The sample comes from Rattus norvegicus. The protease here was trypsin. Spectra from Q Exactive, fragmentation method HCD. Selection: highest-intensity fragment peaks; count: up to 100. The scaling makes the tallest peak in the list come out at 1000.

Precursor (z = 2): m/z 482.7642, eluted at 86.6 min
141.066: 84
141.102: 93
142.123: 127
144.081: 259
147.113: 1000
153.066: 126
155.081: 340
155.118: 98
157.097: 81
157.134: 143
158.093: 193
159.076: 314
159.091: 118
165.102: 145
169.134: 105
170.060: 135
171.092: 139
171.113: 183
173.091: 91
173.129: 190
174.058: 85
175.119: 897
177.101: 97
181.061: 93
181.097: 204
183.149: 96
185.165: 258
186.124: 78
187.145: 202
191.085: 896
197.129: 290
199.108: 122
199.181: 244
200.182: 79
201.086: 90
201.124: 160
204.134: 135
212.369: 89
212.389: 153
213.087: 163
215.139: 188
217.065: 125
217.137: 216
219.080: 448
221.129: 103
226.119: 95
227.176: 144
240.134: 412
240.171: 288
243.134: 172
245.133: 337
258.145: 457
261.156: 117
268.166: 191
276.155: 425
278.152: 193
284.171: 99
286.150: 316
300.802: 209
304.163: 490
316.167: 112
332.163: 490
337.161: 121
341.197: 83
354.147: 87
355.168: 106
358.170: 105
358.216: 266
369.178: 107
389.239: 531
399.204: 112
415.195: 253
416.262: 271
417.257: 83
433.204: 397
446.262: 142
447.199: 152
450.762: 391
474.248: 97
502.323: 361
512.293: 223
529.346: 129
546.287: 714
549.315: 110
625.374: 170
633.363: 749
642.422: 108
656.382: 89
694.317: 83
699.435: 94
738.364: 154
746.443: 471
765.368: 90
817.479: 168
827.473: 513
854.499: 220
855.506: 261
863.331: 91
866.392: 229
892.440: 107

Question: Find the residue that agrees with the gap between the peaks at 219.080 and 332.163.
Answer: The two peaks differ by 113.083; this matches leucine or isoleucine (L/I), residue mass 113.084.

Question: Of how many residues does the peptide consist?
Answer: The peptide is 8 residues long.

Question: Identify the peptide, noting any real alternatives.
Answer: M(+15.99)AIMLLEK
Estimated probability: 0.99
Next best: none found

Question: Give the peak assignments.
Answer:
| m/z | ion |
|---|---|
| 147.113 | y1 |
| 155.081 | b2-CH4SO |
| 191.085 | a2 |
| 219.080 | b2 |
| 258.145 | y2-H2O |
| 268.166 | b3-CH4SO |
| 276.155 | y2 |
| 316.167 | internal-AIM |
| 332.163 | b3 |
| 358.216 | internal-IML |
| 389.239 | y3 |
| 399.204 | b4-CH4SO |
| 450.762 | p-CH4SO²⁺ |
| 474.248 | p-NH3²⁺ |
| 502.323 | y4 |
| 512.293 | b5-CH4SO |
| 625.374 | b6-CH4SO |
| 633.363 | y5 |
| 746.443 | y6 |
| 817.479 | y7 |

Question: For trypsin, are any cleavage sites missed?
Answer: It has none.